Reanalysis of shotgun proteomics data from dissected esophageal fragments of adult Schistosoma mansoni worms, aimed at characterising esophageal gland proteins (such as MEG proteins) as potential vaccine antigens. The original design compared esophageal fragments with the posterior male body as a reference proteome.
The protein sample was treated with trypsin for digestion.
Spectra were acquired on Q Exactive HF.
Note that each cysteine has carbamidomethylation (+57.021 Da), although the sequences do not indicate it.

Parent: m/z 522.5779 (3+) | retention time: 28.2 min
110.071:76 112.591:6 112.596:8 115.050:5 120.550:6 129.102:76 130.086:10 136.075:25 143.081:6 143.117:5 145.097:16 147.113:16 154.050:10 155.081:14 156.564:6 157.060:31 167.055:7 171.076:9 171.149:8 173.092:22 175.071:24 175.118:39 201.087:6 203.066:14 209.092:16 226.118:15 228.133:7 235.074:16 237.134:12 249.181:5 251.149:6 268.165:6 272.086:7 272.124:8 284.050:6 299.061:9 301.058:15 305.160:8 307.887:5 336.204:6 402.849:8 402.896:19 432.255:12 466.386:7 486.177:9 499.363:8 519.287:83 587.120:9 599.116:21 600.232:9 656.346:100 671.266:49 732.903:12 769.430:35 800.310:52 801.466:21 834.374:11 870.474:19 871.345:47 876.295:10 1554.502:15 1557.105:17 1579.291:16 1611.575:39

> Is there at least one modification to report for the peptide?
Reportable modification: yes; oxidation on M4.

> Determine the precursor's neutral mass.
Result 1564.712 Da; calc: (m/z − 1.00728) × 3.

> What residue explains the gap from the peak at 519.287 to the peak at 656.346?
Observed difference: 137.059. Matching residue: histidine (H). Residue mass: 137.059.

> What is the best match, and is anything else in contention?
SDSM(ox)ASTTLHSSLGR
Confidence: 99%

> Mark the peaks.
immonium H: 110.071
a2: 175.071
y1: 175.118
b2: 203.066
b3-H2O: 272.086
y4: 432.255
y5: 519.287
y6: 656.346
y7: 769.430
y8: 870.474

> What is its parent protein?
DUF4139 domain-containing protein (A0A5K4ENJ7), residues 817 to 831; the same sequence is also encoded elsewhere (other genes: 3).

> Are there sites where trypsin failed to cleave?
None.